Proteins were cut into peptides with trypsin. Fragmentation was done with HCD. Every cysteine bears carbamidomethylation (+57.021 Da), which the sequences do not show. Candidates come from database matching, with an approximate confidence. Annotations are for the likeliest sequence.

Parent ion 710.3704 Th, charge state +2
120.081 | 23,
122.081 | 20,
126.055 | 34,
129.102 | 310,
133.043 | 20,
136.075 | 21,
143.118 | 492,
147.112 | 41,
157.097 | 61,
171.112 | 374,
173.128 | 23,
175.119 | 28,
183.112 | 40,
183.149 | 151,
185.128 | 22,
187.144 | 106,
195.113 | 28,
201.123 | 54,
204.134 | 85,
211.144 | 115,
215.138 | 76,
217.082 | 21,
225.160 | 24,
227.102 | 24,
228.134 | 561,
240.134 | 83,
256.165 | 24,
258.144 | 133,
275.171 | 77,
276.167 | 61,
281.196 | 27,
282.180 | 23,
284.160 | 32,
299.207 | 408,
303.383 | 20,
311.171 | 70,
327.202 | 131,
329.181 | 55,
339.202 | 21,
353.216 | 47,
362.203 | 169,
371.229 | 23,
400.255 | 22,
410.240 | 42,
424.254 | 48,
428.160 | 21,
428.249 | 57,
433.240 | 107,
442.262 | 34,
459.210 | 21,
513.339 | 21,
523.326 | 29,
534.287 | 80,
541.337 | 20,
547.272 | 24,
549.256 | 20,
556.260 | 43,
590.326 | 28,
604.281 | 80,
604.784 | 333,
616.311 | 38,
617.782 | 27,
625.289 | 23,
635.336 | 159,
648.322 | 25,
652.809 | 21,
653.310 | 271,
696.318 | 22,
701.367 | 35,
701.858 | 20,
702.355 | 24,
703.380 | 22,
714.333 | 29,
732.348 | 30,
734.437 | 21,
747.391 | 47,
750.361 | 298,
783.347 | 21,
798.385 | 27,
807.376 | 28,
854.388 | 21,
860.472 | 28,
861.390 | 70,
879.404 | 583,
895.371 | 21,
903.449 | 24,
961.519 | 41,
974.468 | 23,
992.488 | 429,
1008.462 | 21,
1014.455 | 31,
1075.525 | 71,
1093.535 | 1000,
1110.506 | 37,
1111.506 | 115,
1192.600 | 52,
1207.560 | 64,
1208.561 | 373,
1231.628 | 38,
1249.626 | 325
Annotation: 147.112 y1, 204.134 y2, 275.171 y3, 362.203 y4, 433.240 y5, 534.287 y6, 635.336 y7, 750.361 y8, 879.404 y9, 992.488 y10, 1093.535 y11, 547.272 y11++, 1192.600 y12, 1249.626 y13, 171.112 b2, 228.134 b3, 327.202 b4, 428.249 b5, 541.337 b6, 129.102 y1-H2O, 258.144 y3-NH3, 732.348 y8-H2O, 861.390 y9-H2O, 974.468 y10-H2O, 1075.525 y11-H2O, 616.311 y13-H2O++, 410.240 b5-H2O, 523.326 b6-H2O, 143.118 a2, 299.207 a4, 400.255 a5, 513.339 a6, 701.367 prec-H2O++, 701.858 prec-NH3++, 157.097 VG internal, 173.128 VT-CO internal, 183.112 VT-H2O internal, 187.144 TL-CO internal, 201.123 VT internal, 215.138 TL internal, 217.082 DT internal, 256.165 VGV internal, 371.229 GVTL internal, 459.210 TLED internal, 702.355 prec-NH3++ M+1
Match: AVGVTLEDTTASAGK - near certain, 99%
Elemental formula: C59H102N16O24; Intensity explained: 70%; Bond coverage: 13 of 14; Residues whose order the peaks leave open: A1-V2